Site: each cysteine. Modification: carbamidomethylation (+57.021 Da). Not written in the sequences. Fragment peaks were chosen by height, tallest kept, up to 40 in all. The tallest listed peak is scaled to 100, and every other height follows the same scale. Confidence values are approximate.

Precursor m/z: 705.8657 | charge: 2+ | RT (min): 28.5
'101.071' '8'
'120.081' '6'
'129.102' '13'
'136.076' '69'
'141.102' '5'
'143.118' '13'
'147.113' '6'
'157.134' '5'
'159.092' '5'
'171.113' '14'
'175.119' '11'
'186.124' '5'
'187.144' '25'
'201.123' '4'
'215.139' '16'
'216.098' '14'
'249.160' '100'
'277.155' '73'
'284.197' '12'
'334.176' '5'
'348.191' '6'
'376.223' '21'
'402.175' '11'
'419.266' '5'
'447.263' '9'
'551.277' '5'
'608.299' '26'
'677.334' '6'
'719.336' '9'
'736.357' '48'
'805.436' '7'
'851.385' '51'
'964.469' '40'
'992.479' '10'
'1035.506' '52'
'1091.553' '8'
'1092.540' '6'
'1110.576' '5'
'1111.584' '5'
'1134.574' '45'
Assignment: YIVALDQGTTSSR
Posterior probability: 0.99
Formula: C60H99N17O22
Backbone bonds with an ion: 8 of 12
Order not fixed by the main ion series: Y1-I2, T9-S12
Fragment annotation: [(249.160, "a2"), (277.155, "b2"), (136.076, "Imm-Y"), (1035.506, "y10"), (851.385, "y8"), (736.357, "y7"), (1134.574, "y11"), (964.469, "y9"), (608.299, "y6"), (376.223, "b3"), (171.113, "int. VA"), (143.118, "int. VA-CO"), (284.197, "int. IVA"), (175.119, "y1"), (447.263, "b4"), (719.336, "y7-NH3"), (101.071, "Imm-Q"), (419.266, "a4"), (551.277, "y5")]

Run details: The peptides result from digestion with trypsin. Acquisition: HCD on Q Exactive HF.